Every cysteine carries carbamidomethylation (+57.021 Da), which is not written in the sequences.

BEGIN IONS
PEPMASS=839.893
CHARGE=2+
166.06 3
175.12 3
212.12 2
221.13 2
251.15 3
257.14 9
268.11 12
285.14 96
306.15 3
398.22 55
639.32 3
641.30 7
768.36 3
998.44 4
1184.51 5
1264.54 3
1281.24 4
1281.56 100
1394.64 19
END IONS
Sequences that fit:
1. FHLPGETEEEFSTR (very high, 99%)
Molecular formula: C74H107N19O26
Monoisotopic mass: 1677.7635 Da
Backbone bonds with an ion: 7 of 13
Measured neutral mass: 1677.771 Da
Ion assignments: y1 at 175.12, int(HL) at 251.15, a2 at 257.14, b2 at 285.14, b3 at 398.22, y5 at 639.32, y6 at 768.36, y8 at 998.44, y10 at 1184.51, y11-NH3 at 1264.54, y11 at 1281.56, y12 at 1394.64

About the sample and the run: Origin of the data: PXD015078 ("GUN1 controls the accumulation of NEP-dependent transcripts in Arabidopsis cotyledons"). The material is from Arabidopsis thaliana. Conditions of this sample: strain: Col-0; genotype: wild type; material: seedlings (cotyledons); treatment: lincomycin; time: 6 days after sowing; extract: soluble protein fraction. Proteins were digested with trypsin. Acquisition instrument: Q Exactive.